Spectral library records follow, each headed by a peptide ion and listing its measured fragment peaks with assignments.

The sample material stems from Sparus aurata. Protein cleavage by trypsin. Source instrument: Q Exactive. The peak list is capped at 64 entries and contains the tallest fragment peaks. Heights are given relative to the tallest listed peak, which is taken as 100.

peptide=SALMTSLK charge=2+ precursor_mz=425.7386
692.398  12 [y6] | 616.375  27 | 604.323  3 | 579.314  14 [y5] | 504.276  5 |
460.286  11 | 448.275  12 [y4] | 415.199  3 | 394.217  3 | 375.234  3 |
347.227  5 [y3] | 319.160  5 | 302.115  3 | 292.127  6 | 272.159  4 [b3] |
260.196  6 [y2] | 251.120  4 | 245.132  3 | 235.107  7 | 235.073  5 |
228.133  3 | 223.154  3 | 221.127  8 | 219.148  3 | 217.136  6 |
215.138  3 | 207.112  31 | 204.133  4 | 203.102  7 | 201.122  3 |
185.164  3 | 185.128  3 | 175.118  13 | 173.128  6 | 171.076  4 |
169.133  5 | 159.112  4 | 159.091  5 | 159.076  26 [b2] | 157.133  9 |
154.049  6 | 147.112  20 [y1] | 143.117  4 | 143.081  3 | 136.075  37 |
131.081  47 [a2] | 130.086  11 [y1-NH3] | 129.102  24 [y1-H2O] | 120.080  24 | 115.086  3 |
110.071  14 | 104.053  9 [immonium M] | 102.055  7 | 101.071  6 | 88.039  3 |
87.055  7 | 86.097  100 [immonium L/I] | 84.081  23 [immonium K-NH3] | 84.045  9 | 74.060  11 [immonium T] |
72.081  32 | 70.066  20 | 60.056  3 | 60.045  12 [a1]
Match confidence: 0.99